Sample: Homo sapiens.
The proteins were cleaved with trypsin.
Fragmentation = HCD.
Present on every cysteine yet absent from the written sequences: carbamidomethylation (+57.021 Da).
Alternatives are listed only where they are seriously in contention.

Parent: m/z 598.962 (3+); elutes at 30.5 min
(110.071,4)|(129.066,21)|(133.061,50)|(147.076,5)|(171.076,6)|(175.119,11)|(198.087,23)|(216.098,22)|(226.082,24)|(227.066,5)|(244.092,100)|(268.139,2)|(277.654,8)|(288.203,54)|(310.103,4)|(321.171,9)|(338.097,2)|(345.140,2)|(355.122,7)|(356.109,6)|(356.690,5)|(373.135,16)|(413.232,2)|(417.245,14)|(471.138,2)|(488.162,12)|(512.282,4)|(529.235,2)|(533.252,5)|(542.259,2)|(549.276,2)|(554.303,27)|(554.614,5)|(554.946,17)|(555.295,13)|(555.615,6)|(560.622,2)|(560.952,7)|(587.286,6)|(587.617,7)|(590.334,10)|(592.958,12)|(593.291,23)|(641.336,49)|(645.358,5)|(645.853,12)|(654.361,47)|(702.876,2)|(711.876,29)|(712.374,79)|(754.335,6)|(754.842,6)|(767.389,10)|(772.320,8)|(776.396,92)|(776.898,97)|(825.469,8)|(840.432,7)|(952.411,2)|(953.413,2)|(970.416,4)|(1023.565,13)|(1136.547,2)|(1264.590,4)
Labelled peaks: b2 = 244.092, y13(2+) isotope = 776.898, y13(2+) = 776.396, y6 = 712.374, y2 = 288.203, y5 = 641.336, y11(2+) = 654.361, y12(2+) = 711.876, y4 = 554.303, b2-18 = 226.082, p-17(3+) = 593.291, a2 = 216.098, b3 = 373.135, y3 = 417.245, y9 = 1023.565, b4 = 488.162, p-18(3+) = 592.958, y11-17(2+) = 645.853, y1 = 175.119, y13-18(2+) = 767.389, y10(2+) = 590.334, y5(2+) = 321.171, b6 = 772.320, y4(2+) = 277.654, y14(2+) = 840.432, b3-18 = 355.122, b3-17 = 356.109, b13(2+) isotope = 754.842, b13(2+) = 754.335, b9-18(2+) = 533.252, y6(2+) = 356.690, b2-17 = 227.066, y11-18(2+) = 645.358, b8 = 970.416, y9(2+) = 512.282, H immonium = 110.071, y14(3+) = 560.622, internal-EDQR = 529.235, b9(2+) = 542.259, b8-18 isotope = 953.413, b8-18 = 952.411, b4-17 = 471.138, a3 = 345.140, y7(2+) = 413.232, y12-18(2+) = 702.876
Ranked matches:
  N(deam)QEDQRPTIASHELR - 90%
  NQ(deam)EDQRPTIASHELR - 10%
Too few site-determining ions to place the modification firmly.
Monoisotopic mass: 1793.8656 Da; Protein: Regulator of G-protein signaling 20 (RGS20, O76081); Location: 225-239; Protein's organism: Homo sapiens; Observed mass: 1793.864 Da